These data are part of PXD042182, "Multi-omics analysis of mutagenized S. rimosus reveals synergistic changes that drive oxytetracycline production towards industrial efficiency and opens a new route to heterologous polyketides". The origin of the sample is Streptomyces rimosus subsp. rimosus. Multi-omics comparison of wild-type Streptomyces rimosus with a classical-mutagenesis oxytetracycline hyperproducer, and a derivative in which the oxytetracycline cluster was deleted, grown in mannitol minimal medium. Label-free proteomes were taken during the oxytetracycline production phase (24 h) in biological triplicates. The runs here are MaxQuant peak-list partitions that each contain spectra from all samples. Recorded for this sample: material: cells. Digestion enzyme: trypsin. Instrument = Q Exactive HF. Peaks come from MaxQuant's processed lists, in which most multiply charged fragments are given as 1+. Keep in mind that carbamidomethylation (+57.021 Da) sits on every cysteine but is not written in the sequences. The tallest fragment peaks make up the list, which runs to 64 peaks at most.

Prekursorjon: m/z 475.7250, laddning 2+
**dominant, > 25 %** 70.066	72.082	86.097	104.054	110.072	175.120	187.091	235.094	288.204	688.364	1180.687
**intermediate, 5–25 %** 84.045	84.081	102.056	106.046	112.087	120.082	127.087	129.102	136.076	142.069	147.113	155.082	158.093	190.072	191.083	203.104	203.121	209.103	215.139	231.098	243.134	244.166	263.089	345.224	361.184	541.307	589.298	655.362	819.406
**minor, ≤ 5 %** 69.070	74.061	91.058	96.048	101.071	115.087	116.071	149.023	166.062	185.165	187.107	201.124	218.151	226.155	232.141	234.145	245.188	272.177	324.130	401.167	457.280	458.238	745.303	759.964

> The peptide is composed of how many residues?
Length: 8 residues.

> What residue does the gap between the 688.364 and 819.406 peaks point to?
Gap 131.042: methionine (M), residue mass 131.040.

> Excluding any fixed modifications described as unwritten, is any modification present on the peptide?
No modification to report.

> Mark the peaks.
175.120 y1, 288.204 y2, 589.298 y5, 688.364 y6, 819.406 y7, 263.089 b2, 158.093 y1-NH3, 235.094 a2, 401.167 internal-VDAD, 72.082 imm V, 86.097 imm L/I, 104.054 imm M, 112.087 imm R-NH3

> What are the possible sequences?
1. MMVDADLR	98%

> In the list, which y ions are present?
y1, y2, y5, y6 and y7.